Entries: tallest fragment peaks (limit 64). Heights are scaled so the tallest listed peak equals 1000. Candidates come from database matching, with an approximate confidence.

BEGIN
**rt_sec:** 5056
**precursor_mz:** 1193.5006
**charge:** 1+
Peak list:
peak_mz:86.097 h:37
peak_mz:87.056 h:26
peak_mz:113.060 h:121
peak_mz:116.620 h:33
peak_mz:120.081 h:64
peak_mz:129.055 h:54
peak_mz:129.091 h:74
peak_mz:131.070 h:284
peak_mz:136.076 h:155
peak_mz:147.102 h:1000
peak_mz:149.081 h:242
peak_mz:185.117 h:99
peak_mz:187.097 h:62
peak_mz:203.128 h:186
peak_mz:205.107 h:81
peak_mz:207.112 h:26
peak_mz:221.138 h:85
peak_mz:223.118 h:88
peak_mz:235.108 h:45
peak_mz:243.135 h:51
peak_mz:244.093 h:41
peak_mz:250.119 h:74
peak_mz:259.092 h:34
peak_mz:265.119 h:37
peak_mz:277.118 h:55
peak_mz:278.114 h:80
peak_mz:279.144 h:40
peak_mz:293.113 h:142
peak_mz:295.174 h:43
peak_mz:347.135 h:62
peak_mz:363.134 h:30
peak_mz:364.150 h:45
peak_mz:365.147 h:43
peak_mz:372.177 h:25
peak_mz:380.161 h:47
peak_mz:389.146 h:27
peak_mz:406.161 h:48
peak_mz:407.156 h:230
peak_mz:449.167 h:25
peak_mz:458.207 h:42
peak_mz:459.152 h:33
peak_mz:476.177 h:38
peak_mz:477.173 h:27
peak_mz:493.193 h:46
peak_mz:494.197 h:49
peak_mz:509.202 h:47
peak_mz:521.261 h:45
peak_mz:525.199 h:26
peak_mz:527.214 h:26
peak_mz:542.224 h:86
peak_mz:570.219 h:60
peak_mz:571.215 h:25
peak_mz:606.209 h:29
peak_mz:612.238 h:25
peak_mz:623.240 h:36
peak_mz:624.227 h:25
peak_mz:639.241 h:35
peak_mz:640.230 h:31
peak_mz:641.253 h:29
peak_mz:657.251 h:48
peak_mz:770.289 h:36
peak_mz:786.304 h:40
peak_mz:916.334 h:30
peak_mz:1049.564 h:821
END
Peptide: YENYSFEEL (99%)
Modified residues: none; Formula: C55H72N10O20; Error: +0.7 ppm; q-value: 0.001; Protein match: E3 ubiquitin-protein ligase MYCBP2 (MYCBP2, O75592); Taxon: Homo sapiens; Observed mass: 1192.493 Da; Order not fixed by the main ion series: Y1-E2, F6-L9
Labelled peaks: [(407.16, "b(3)"), (136.08, "imm Y"), (293.11, "b(2)"), (542.22, "a(4)"), (120.08, "imm F"), (570.22, "b(4)"), (243.14, "y(2)-H2O"), (657.25, "b(5)"), (786.30, "b(6)-H2O"), (265.12, "a(2)"), (86.10, "imm L/I"), (639.24, "b(5)-H2O"), (640.23, "b(5)-NH3"), (916.33, "b(7)-NH3"), (87.06, "imm N"), (372.18, "y(3)-H2O")]

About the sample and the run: Taxonomy: Homo sapiens. Conditions of this sample: strain: HMy2.C1R transfected with HLA-B*40:02; material: B lymphoblastoid cells; extract: HLA class I-bound peptides (W6/32 immunoaffinity, acid elution). The peptides were measured without protease digestion. How were the spectra acquired? On Q Exactive, using HCD.